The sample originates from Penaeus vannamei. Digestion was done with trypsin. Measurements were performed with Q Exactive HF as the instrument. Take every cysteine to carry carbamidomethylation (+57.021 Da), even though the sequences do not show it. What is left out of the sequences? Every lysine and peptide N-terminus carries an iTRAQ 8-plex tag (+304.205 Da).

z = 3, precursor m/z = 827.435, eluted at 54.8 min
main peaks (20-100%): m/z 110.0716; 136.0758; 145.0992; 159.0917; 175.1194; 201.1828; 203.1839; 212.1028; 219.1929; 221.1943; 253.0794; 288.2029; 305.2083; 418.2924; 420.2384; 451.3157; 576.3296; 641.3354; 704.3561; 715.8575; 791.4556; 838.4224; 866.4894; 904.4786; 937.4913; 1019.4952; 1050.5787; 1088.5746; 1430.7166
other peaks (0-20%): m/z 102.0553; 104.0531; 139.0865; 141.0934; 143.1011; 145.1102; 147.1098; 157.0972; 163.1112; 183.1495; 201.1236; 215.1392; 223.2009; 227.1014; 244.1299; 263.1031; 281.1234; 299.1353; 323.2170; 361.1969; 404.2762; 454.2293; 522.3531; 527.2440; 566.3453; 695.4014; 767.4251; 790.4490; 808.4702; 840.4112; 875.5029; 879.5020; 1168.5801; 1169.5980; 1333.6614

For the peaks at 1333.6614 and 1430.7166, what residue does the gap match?
Gap 97.0552: proline (P), residue mass 97.0528.

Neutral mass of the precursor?
2479.283 Da = 3 × (m/z − 1.00728).

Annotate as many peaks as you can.
175.1194 y1 +R
288.2029 y2 +L
704.3561 y6
904.4786 y8 +SL
1019.4952 y9 +D
1333.6614 y13
1430.7166 y14 +P
715.8575 y14^2+
420.2384 b1 +D
576.3296 b3 +GV
838.4224 b5 +FD
937.4913 b6 +V
1050.5787 b7 +I
212.1028 internal PGG
299.1353 internal PGGS
527.2440 internal PGGSLD
102.0553 imm. E

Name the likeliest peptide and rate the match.
1. DGVFDVIPGGSLDSLTAEDLR: very strong, 99%

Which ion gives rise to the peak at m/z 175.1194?
Ion: y1. m/z: 175.1194. Corresponds to the last residue (R), charge 1+.

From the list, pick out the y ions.
y1, y2, y6, y8, y9, y13 and y14.